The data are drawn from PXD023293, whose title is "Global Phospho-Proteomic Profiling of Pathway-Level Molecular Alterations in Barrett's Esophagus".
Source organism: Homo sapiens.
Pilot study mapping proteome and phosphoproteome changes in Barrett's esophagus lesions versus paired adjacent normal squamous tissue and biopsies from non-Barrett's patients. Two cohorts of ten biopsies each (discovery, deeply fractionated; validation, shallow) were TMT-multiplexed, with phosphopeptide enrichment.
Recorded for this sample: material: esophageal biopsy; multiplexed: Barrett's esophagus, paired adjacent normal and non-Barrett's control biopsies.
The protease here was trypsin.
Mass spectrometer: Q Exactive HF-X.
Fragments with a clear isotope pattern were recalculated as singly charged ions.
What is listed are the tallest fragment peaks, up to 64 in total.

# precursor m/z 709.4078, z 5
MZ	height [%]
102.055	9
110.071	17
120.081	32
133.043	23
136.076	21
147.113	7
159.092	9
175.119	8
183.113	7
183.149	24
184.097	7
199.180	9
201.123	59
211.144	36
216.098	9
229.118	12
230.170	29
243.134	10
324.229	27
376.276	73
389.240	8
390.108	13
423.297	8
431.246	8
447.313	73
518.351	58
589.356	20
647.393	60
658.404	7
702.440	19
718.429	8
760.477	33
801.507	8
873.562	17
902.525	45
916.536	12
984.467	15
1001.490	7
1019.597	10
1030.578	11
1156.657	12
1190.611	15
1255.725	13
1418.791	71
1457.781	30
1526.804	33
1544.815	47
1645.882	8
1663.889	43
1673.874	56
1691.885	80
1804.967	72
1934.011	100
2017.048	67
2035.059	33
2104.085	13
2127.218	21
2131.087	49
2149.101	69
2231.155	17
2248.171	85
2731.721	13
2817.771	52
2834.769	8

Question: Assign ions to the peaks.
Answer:
102.055 E immonium
110.071 H immonium
120.081 F immonium
183.149 int PL-CO
211.144 int PL
216.098 int TN
230.170 tag ion
243.134 int LE
324.229 int PLL
376.276 y(1)
423.297 int VPLL
447.313 y(2)
518.351 y(3)
647.393 y(4)
760.477 y(5)
873.562 y(6)
1019.597 b(5)
1156.657 b(6)
1255.725 b(7)
1457.781 b(9)
1526.804 b(10)-H2O
1544.815 b(10)
1663.889 a(11)
1673.874 b(11)-H2O
1691.885 b(11)
1804.967 b(12)
1934.011 b(13)
2017.048 b(14)-H2O
2035.059 b(14)
2131.087 b(15)-H2O
2149.101 b(15)
2231.155 b(16)-NH3
2248.171 b(16)

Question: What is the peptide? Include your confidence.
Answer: [TMT6plex]-K[TMT6plex]AVM[Oxidation]DHVSDSFLETNVPLLVLIEAAK[TMT6plex]
Confidence: 0.99

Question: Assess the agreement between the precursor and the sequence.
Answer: The theoretical value, m/z 709.4080, yields a relative error of -0.3 ppm.

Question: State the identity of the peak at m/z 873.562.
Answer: The ion observed at m/z 873.562 is y(6). It represents the last 6 residues (LIEAAK), charge 1+.

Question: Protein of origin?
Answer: Catenin alpha-1 (CTNNA1, P35221), residues 384 to 409.